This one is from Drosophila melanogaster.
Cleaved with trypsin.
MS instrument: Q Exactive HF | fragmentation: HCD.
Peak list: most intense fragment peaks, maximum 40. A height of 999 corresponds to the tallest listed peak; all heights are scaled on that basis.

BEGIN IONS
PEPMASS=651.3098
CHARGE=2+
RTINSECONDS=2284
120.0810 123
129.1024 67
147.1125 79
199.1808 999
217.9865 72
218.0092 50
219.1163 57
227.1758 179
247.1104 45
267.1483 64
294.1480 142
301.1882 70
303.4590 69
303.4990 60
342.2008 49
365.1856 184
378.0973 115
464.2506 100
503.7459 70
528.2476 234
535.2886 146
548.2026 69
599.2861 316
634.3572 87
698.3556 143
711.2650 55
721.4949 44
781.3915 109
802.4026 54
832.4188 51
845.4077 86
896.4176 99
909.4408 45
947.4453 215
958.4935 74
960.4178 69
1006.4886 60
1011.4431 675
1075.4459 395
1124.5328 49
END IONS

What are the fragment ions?
129.1024  y1-H2O
147.1125  y1
199.1808  a2
219.1163  int. M[Oxidation]V-CO
227.1758  b2
247.1104  int. M[Oxidation]V
294.1480  y2
301.1882  y3-CH4SO
342.2008  b3
365.1856  y3
378.0973  int. DDM[Oxidation]
464.2506  y4-CH4SO
528.2476  y4
535.2886  y5-CH4SO
599.2861  y5
634.3572  y6-CH4SO
698.3556  y6
781.3915  y7-CH4SO
896.4176  y8-CH4SO
960.4178  y8
1011.4431  y9-CH4SO
1075.4459  y9
1124.5328  y10-CH4SO

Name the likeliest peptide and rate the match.
LIDDM[Oxidation]VAYAM[Oxidation]K [0.99]

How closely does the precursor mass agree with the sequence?
The calculated value is m/z 651.3094, and the resulting error is +0.6 ppm.

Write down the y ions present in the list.
y1, y2, y3, y4, y5, y6, y8 and y9.

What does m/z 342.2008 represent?
m/z 342.2008 = b3; the first 3 residues (LID), charge 1+.

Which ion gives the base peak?
The ion a2 gives the peak at m/z 199.1808; it corresponds to the first 2 residues (LI), charge 1+, minus CO.